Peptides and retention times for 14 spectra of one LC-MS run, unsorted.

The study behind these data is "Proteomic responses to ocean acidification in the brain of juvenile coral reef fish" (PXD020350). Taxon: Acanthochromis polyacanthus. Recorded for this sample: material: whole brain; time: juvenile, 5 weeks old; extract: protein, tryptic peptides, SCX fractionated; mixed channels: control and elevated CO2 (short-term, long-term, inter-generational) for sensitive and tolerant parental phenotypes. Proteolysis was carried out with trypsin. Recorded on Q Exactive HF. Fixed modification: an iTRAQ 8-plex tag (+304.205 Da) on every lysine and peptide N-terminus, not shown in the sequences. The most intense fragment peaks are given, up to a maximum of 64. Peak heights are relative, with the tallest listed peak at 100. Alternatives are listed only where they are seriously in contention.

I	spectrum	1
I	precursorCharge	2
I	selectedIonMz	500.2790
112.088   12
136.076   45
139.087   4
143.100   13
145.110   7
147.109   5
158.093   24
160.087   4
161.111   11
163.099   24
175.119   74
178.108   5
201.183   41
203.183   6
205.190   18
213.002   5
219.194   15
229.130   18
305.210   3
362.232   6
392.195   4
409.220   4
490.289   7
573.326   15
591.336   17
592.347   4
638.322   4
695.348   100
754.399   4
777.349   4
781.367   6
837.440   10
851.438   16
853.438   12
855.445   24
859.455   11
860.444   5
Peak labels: 175.119 (y1); 409.220 (y3); 638.322 (y6); 362.232 (b1); 490.289 (b3); 591.336 (b4); 754.399 (b5); 158.093 (y1-NH3); 229.130 (y2-NH3); 573.326 (b4-H2O); 112.088 (imm(R-NH3)); 136.076 (imm(Y)); 305.210 (cleaved tag)
Hits:
* GGATYAR	confident, 98%
Recorded at 6.4 min

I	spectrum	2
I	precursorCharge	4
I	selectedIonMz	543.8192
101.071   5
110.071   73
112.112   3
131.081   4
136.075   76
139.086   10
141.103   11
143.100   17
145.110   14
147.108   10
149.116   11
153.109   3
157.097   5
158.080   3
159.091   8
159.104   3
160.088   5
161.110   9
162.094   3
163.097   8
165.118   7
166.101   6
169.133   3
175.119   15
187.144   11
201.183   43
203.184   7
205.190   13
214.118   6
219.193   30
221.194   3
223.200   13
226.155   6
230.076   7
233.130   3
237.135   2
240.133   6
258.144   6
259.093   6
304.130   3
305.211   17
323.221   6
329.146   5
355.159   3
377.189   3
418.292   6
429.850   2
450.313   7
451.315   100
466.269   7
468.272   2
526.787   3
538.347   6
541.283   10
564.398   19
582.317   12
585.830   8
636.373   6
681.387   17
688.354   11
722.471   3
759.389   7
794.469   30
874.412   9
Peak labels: 451.315 (y1); 564.398 (y2); 722.471 (y4); 582.317 (b3); 681.387 (b4); 794.469 (b5); 466.269 (b6++); 585.830 (b9-H2O++); 157.097 (internal VG); 237.135 (internal HV); 240.133 (internal VGT-H2O); 258.144 (internal VGT); 110.071 (imm(H)); 136.075 (imm(Y)); 305.211 (cleaved tag)
Hits:
* GGYVLHVGTVYGTLK	confident, 99%
Recorded at 26.0 min

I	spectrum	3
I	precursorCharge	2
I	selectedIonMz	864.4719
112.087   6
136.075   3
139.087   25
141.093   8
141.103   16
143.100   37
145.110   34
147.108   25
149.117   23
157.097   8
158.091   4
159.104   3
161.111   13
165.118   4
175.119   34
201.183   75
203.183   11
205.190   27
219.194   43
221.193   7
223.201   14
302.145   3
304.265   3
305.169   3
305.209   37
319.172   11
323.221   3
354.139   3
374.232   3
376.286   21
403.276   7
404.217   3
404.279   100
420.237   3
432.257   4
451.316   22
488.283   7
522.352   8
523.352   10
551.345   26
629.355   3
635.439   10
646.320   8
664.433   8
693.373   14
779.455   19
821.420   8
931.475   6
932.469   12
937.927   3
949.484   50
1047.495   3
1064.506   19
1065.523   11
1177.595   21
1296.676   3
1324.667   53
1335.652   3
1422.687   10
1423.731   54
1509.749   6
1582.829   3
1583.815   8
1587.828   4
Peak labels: 175.119 (y1); 319.172 (y3); 432.257 (y4); 693.373 (y7); 821.420 (y8); 949.484 (y9); 1064.506 (y10); 1177.595 (y11); 1324.667 (y12); 404.279 (b1); 551.345 (b2); 664.433 (b3); 779.455 (b4); 1296.676 (b9); 158.091 (y1-NH3); 302.145 (y3-NH3); 931.475 (y9-H2O); 932.469 (y9-NH3); 1047.495 (y10-NH3); 376.286 (a1); 523.352 (a2); 112.087 (imm(R-NH3)); 305.209 (cleaved tag)
Hits:
* VFLDQQGGFIGSR	confident, 99%
Recorded at 29.8 min

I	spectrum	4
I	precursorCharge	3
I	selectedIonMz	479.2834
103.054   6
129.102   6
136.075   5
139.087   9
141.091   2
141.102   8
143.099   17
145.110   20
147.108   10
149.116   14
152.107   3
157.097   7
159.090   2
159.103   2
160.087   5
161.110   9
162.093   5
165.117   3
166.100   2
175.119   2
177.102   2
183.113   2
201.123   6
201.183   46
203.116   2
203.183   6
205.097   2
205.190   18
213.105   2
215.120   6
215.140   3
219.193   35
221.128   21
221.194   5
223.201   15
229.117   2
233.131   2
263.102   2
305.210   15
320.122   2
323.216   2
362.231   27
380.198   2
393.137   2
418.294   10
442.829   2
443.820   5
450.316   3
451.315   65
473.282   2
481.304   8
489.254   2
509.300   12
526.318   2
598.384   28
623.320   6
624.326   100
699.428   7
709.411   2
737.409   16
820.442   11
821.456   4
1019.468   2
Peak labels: 451.315 (y1); 598.384 (y2); 699.428 (y3); 362.231 (b1); 509.300 (b2); 624.326 (b3); 737.409 (b4); 820.442 (b5-H2O); 481.304 (a2); 709.411 (a4); 473.282 (prec-H2O+++); 201.123 (internal DL-CO); 229.117 (internal DL); 263.102 (internal FD); 305.210 (cleaved tag)
Hits:
* GFDLTFK	confident, 99%
Recorded at 27.6 min

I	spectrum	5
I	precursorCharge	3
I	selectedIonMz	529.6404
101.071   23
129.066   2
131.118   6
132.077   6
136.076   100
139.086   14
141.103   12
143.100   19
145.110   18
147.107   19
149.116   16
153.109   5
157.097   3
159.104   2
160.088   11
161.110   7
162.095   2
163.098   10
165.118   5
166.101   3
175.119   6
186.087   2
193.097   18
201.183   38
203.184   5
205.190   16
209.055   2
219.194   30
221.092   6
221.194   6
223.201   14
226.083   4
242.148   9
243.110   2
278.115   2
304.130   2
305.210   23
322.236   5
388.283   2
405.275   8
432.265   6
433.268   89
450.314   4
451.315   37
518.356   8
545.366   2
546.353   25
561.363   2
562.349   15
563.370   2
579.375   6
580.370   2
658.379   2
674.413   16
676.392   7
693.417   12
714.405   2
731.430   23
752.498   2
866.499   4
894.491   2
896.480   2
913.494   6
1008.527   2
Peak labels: 451.315 (y1); 579.375 (y2); 693.417 (y3); 913.494 (y5); 433.268 (b1); 546.353 (b2); 674.413 (b3); 731.430 (b4); 894.491 (b5); 1008.527 (b6); 561.363 (y2-H2O); 562.349 (y2-NH3); 676.392 (y3-NH3); 896.480 (y5-NH3); 714.405 (b4-NH3); 405.275 (a1); 518.356 (a2); 866.499 (a5); 186.087 (internal QG); 193.097 (internal GY-CO); 221.092 (internal GY); 242.148 (internal LQ); 243.110 (internal NQ); 101.071 (imm(Q)); 136.076 (imm(Y)); 305.210 (cleaved tag)
Hits:
* QLQGYNQK	confident, 99%
Recorded at 14.2 min

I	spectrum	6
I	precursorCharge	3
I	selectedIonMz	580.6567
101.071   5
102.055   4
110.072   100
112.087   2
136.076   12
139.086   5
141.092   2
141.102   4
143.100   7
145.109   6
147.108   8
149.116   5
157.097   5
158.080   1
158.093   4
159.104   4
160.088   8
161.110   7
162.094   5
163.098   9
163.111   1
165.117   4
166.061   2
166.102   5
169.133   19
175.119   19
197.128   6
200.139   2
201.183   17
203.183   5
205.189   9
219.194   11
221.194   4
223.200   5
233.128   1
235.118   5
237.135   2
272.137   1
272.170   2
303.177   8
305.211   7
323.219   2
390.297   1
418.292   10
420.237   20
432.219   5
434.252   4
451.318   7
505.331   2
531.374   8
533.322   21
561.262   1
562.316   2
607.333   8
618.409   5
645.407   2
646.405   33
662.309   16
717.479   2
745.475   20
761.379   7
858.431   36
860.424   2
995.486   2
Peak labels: 175.119 (y1); 303.177 (y3); 432.219 (y4); 561.262 (y5); 662.309 (y6); 761.379 (y7); 858.431 (y8); 995.486 (y9); 420.237 (b1); 533.322 (b2); 646.405 (b3); 745.475 (b4); 158.093 (y1-NH3); 505.331 (a2); 618.409 (a3); 717.479 (a4); 169.133 (internal PV-CO); 197.128 (internal PV); 235.118 (internal HP); 237.135 (internal VH); 102.055 (imm(E)); 110.072 (imm(H)); 112.087 (imm(R-NH3)); 305.211 (cleaved tag)
Hits:
* DLLVHPVTEEGAR	confident, 99%
Recorded at 19.6 min

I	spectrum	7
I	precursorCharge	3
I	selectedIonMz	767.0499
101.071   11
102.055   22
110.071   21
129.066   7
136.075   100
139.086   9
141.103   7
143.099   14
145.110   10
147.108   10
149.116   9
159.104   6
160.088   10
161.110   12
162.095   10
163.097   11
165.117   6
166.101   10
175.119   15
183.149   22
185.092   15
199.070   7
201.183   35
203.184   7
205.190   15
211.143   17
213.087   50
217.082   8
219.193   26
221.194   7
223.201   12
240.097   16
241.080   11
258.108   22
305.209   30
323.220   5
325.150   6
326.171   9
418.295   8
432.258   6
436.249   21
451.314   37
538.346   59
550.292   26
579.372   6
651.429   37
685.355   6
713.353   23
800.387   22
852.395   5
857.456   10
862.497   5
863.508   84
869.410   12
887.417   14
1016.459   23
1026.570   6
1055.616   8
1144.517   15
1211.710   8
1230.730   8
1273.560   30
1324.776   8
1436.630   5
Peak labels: 451.314 (y1); 538.346 (y2); 651.429 (y3); 863.508 (y5); 432.258 (y5++); 1026.570 (y6); 436.249 (b1); 550.292 (b2); 713.353 (b3); 800.387 (b4); 887.417 (b5); 1016.459 (b6); 1144.517 (b7); 1273.560 (b8); 1436.630 (b9); 869.410 (b5-H2O); 685.355 (a3); 185.092 (internal PD-CO); 199.070 (internal SE-H2O); 213.087 (internal PD); 217.082 (internal SE); 240.097 (internal EQ-H2O); 258.108 (internal EQ); 326.171 (internal PDL); 101.071 (imm(Q)); 102.055 (imm(E)); 136.075 (imm(Y)); 305.209 (cleaved tag)
Hits:
* MNYSSEQEYPDLSK	confident, 99%
Recorded at 22.8 min

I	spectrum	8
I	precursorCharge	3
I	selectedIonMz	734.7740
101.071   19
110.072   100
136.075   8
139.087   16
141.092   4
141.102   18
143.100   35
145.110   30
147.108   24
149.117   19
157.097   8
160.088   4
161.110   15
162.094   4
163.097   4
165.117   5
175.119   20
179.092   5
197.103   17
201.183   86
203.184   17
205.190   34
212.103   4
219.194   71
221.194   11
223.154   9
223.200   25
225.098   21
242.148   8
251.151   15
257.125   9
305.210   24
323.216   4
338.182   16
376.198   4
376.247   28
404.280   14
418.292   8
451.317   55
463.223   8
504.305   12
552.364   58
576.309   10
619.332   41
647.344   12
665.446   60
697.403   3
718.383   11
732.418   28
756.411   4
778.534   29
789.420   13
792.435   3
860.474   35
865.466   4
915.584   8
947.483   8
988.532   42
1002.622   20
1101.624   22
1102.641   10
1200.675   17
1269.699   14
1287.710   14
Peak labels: 451.317 (y1); 552.364 (y2); 665.446 (y3); 778.534 (y4); 915.584 (y5); 1002.622 (y6); 376.247 (b1); 504.305 (b2); 619.332 (b3); 732.418 (b4); 860.474 (b5); 988.532 (b6); 1101.624 (b7); 1200.675 (b8); 1287.710 (b9); 1269.699 (b9-H2O); 197.103 (internal SH-CO); 223.154 (internal HL-CO); 225.098 (internal SH); 242.148 (internal LQ); 251.151 (internal HL); 257.125 (internal QQ); 338.182 (internal SHL); 101.071 (imm(Q)); 110.072 (imm(H)); 305.210 (cleaved tag)
Hits:
* AQDLQQLVSHLITK	confident, 99%
Recorded at 37.0 min

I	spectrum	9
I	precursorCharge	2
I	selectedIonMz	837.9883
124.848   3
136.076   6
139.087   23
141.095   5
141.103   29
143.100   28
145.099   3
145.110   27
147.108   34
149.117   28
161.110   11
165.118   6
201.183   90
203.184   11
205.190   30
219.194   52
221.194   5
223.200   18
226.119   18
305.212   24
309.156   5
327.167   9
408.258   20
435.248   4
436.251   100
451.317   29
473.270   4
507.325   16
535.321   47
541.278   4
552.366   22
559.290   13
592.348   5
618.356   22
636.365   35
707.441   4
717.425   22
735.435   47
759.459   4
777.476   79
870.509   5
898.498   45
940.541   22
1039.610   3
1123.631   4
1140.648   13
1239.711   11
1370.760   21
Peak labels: 451.317 (y1); 552.366 (y2); 777.476 (y4); 940.541 (y5); 1039.610 (y6); 1140.648 (y7); 1239.711 (y8); 436.251 (b1); 535.321 (b2); 636.365 (b3); 735.435 (b4); 898.498 (b5); 759.459 (y4-H2O); 618.356 (b3-H2O); 717.425 (b4-H2O); 408.258 (a1); 507.325 (a2); 707.441 (a4); 870.509 (a5); 226.119 (internal PQ); 309.156 (internal PQT-H2O); 327.167 (internal PQT); 136.076 (imm(Y)); 305.212 (cleaved tag)
Hits:
* MVTVYPQTK	confident, 99%
Recorded at 21.1 min

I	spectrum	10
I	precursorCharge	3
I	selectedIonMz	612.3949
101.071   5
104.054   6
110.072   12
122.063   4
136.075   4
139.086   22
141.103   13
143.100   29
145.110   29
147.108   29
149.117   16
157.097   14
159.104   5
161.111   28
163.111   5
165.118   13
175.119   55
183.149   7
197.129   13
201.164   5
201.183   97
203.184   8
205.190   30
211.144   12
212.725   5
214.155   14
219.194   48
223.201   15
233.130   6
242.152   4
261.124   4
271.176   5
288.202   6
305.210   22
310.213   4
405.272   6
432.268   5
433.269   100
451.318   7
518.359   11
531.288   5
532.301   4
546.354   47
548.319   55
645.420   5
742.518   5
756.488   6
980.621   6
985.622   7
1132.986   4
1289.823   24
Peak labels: 175.119 (y1); 288.202 (y2); 548.319 (y4); 980.621 (y5); 1289.823 (y8); 645.420 (y8++); 433.269 (b1); 546.354 (b2); 756.488 (b4); 271.176 (y2-NH3); 531.288 (y4-NH3); 405.272 (a1); 518.359 (a2); 310.213 (internal PLV); 101.071 (imm(Q)); 136.075 (imm(Y)); 305.210 (cleaved tag)
Hits:
* QLPLVKPYLR	confident, 99%
Recorded at 24.9 min

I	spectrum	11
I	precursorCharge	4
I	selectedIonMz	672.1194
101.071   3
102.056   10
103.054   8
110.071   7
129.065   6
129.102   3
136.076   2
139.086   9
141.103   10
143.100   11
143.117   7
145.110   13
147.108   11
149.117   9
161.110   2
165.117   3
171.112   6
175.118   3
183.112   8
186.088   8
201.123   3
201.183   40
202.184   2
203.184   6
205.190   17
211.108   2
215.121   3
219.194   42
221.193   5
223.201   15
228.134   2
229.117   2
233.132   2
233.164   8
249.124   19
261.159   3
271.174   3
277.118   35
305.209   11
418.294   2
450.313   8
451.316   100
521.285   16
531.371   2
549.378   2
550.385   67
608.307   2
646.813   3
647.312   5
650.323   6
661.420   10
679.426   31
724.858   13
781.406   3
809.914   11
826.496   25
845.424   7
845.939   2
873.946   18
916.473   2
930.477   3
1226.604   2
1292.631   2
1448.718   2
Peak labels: 451.316 (y1); 550.385 (y2); 679.426 (y3); 826.496 (y4); 521.285 (b2); 650.323 (b3); 1292.631 (b8); 646.813 (b8++); 1448.718 (b10); 724.858 (b10++); 781.406 (b11++); 809.914 (b12++); 845.424 (b13++); 873.946 (b14++); 930.477 (b15++); 661.420 (y3-H2O); 101.071 (internal GA-CO); 129.065 (internal GA); 143.117 (internal GL-CO); 171.112 (internal GL); 186.088 (internal GAG); 201.123 (internal EV-CO); 211.108 (internal EV-H2O); 228.134 (internal GLG); 229.117 (internal EV); 233.164 (internal LF-CO); 249.124 (internal FE-CO); 261.159 (internal LF); 277.118 (internal FE); 102.056 (imm(E)); 305.209 (cleaved tag); 647.312 (b8++ M+1)
Hits:
* TDELREEDVGLGAGLFEVK	confident, 99%
Recorded at 32.2 min

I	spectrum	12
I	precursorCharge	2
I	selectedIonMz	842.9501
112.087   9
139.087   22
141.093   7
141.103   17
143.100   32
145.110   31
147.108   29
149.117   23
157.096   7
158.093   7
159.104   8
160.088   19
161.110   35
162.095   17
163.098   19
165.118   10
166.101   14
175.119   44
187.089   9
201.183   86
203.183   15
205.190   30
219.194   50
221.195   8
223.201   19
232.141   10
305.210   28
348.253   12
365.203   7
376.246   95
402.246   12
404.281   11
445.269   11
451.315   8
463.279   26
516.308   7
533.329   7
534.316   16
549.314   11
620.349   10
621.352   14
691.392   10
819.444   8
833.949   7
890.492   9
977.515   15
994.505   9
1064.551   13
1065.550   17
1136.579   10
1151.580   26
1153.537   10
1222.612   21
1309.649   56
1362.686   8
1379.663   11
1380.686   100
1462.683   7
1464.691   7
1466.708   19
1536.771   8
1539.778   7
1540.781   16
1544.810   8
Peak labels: 175.119 (y1); 232.141 (y2); 402.246 (y4); 549.314 (y5); 620.349 (y6); 691.392 (y7); 819.444 (y8); 890.492 (y9); 977.515 (y10); 1064.551 (y11); 1151.580 (y12); 1222.612 (y13); 1309.649 (y14); 376.246 (b1); 463.279 (b2); 534.316 (b3); 621.352 (b4); 994.505 (b8); 1065.550 (b9); 1136.579 (b10); 158.093 (y1-NH3); 445.269 (b2-H2O); 516.308 (b3-H2O); 348.253 (a1); 833.949 (prec-H2O++); 112.087 (imm(R-NH3)); 305.210 (cleaved tag)
Hits:
* ASASSSAQAAFGLGR	confident, 99%
Recorded at 22.1 min

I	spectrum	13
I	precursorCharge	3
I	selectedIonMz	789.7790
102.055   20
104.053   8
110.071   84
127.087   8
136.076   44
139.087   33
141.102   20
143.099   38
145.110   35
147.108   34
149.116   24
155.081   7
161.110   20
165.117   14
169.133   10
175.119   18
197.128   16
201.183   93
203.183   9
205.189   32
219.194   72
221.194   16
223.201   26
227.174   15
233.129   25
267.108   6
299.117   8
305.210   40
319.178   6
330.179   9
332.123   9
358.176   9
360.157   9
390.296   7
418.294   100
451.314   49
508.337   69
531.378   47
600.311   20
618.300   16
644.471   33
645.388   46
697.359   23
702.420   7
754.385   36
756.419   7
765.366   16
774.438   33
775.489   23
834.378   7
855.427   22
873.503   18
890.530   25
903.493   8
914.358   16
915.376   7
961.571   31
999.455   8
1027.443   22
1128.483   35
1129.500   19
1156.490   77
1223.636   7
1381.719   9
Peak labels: 451.314 (y1); 508.337 (y2); 645.388 (y3); 774.438 (y4); 873.503 (y5); 418.294 (b1); 531.378 (b2); 644.471 (b3); 890.530 (b5); 961.571 (b6); 1381.719 (b10); 756.419 (y4-H2O); 390.296 (a1); 360.157 (internal LMD); 102.055 (imm(E)); 104.053 (imm(M)); 110.071 (imm(H)); 305.210 (cleaved tag)
Hits:
* IILMDAFDSALVEHGK	confident, 99%
Recorded at 38.2 min

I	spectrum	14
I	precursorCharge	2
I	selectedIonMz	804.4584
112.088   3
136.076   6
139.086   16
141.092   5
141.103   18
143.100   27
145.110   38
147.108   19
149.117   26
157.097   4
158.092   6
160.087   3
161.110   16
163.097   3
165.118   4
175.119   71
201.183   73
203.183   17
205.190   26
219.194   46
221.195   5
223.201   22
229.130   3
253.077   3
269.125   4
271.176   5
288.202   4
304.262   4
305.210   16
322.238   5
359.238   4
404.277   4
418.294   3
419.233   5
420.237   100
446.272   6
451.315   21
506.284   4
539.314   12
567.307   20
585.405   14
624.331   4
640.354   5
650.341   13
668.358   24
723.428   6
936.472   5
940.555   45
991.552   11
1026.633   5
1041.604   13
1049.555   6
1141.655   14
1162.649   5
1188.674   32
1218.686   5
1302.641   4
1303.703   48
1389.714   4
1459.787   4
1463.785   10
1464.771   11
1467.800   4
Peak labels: 175.119 (y1); 288.202 (y2); 359.238 (y3); 446.272 (y4); 940.555 (y9); 1041.604 (y10); 1188.674 (y11); 420.237 (b1); 567.307 (b2); 668.358 (b3); 936.472 (b6); 1049.555 (b7); 1162.649 (b8); 158.092 (y1-NH3); 271.176 (y2-NH3); 650.341 (b3-H2O); 539.314 (a2); 640.354 (a3); 269.125 (internal PNG); 112.088 (imm(R-NH3)); 305.210 (cleaved tag)
Hits:
* DFTPNGLISAIR	confident, 99%
Recorded at 32.7 min